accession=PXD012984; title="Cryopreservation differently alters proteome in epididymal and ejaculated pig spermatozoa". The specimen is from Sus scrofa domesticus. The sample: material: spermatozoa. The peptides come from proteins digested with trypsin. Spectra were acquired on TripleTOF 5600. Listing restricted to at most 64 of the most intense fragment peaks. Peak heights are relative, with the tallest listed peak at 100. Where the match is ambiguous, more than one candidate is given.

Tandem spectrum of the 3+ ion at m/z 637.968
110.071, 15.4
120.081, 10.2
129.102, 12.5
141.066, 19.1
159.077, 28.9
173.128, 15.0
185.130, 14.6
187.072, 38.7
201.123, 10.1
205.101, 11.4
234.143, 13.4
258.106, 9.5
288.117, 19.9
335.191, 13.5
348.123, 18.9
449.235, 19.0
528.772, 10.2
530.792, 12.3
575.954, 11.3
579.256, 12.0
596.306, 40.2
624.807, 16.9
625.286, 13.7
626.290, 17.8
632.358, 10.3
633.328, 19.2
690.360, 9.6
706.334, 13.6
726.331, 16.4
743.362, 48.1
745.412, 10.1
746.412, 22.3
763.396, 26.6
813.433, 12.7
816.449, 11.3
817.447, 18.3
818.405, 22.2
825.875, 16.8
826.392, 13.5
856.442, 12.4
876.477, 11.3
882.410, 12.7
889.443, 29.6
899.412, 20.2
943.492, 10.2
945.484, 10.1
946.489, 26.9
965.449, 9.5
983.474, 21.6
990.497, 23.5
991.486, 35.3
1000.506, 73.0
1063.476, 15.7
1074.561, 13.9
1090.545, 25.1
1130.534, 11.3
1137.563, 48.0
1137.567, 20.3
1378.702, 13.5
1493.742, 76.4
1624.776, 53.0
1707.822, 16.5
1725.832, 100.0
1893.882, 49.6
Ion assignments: 234.143 (y(2) +SK), 335.191 (y(3) +T), 449.235 (y(4) +N), 596.306 (y(5) +F), 743.362 (y(6) +F), 856.442 (y(7) +L), 943.492 (y(8) +S), 1000.506 (y(9) +G), 1137.567 (y(10) +H), 633.328 (y(11)^2 +Q), 1378.702 (y(12) +L), 1493.742 (y(13) +D), 1624.776 (y(14) +M), 1725.832 (y(15) +T), 187.072 (b(2) +GE), 288.117 (b(3) +T), 129.102 (y(1)-18), 983.474 (y(9)-17), 624.807 (y(11)-17^2), 1707.822 (y(15)-18), 159.077 (a(2)), 173.128 (internal SL-28), 201.123 (internal SL), 348.123 (internal TMD), 110.071 (imm(H)), 120.081 (imm(F))
Possible identities:
1. GETMDLQHGSLFFNTSK (0.99)
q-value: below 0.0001 | Taxon: Sus scrofa | Order not fixed by the main ion series: G1-E2, S16-K17